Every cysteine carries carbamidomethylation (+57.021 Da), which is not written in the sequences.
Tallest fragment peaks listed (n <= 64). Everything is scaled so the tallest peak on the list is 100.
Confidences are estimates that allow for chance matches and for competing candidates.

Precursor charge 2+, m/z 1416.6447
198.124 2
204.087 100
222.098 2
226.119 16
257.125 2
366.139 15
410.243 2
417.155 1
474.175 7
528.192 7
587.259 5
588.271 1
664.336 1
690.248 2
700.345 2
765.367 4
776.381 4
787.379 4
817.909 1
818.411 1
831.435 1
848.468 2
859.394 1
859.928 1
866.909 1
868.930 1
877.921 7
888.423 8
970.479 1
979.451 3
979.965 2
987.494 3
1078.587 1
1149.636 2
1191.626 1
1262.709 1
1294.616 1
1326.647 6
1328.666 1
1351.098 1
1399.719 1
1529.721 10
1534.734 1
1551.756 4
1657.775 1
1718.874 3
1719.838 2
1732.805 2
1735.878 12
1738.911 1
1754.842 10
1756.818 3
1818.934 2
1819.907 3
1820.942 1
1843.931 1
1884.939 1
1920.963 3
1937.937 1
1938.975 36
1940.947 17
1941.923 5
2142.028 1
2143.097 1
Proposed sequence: ALPQPQN[Glycan:HexNAc3Hex3]VTSLLGCTH with an M+1 precursor (confidence 0.90)
Mods: an N-glycan of composition HexNAc3Hex3 on N7
Molecular formula: C116H191N25O54S
Bonds covered: 10 of 15
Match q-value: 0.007
From protein: Hemopexin (HPX, P02790)
Residues the ladder does not order: A1-L2, P3-Q4, P5-N7, T15-H16
Explained peaks:
m/z 204.087: oxonium HexNAc
m/z 1938.975: Y1
m/z 226.119: PQ internal
m/z 366.139: oxonium HexHexNAc
m/z 1735.878: Y0
m/z 888.423: y8
m/z 474.175: y4
m/z 528.192: oxonium Hex2HexNAc
m/z 1326.647: y12
m/z 587.259: y5
m/z 776.381: y14 2+
m/z 1551.756: y14
m/z 787.379: y7
m/z 987.494: y9
m/z 700.345: y6
m/z 410.243: b4
m/z 198.124: PQ-CO internal
m/z 1149.636: b11
m/z 257.125: y2
m/z 848.468: b8
m/z 831.435: b8-NH3
m/z 1262.709: b12
m/z 2142.028: Y2
m/z 417.155: y3
m/z 1534.734: y14-NH3

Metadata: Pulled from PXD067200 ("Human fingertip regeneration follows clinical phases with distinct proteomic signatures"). The sample was sourced from Homo sapiens. Sample details: material: wound fluid; clinical group: fingertip amputation wound; treatment: silicone finger cap. enzyme=trypsin. Note that the instrument was Q Exactive HF.